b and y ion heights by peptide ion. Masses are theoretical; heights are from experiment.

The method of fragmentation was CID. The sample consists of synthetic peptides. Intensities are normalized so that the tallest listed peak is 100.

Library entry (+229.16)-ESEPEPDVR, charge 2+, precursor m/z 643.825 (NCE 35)
274.187 68% y_2; 359.213 3% b_1
446.245 2% b_2; 486.267 13% y_4
575.287 18% b_3; 615.310 2% y_5
712.362 14% y_6; 801.383 24% b_5
841.405 1% y_7; 928.437 3% y_8
1013.462 100% b_7; 1112.531 4% b_8

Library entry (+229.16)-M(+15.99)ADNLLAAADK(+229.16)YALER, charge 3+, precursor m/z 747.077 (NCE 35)
504.806 100% y_6++; 725.417 29% y_11++
838.980 43% y_13++; 1033.056 29% b_15++
1231.619 14% b_10

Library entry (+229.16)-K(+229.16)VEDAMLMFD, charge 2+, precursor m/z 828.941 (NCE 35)
281.113 2% y_2; 412.154 2% y_3
501.305 11% b_5++; 525.238 2% y_4
566.825 41% b_6++; 587.428 3% b_1
623.367 100% b_7++; 656.278 3% y_5
686.497 3% b_2; 688.888 59% b_8++
727.315 3% y_6; 762.422 41% b_9++
815.539 4% b_3; 930.566 7% b_4
971.385 1% y_8; 1001.603 3% b_5
1070.453 1% y_9; 1132.644 5% b_6
1245.728 7% b_7; 1376.768 3% b_8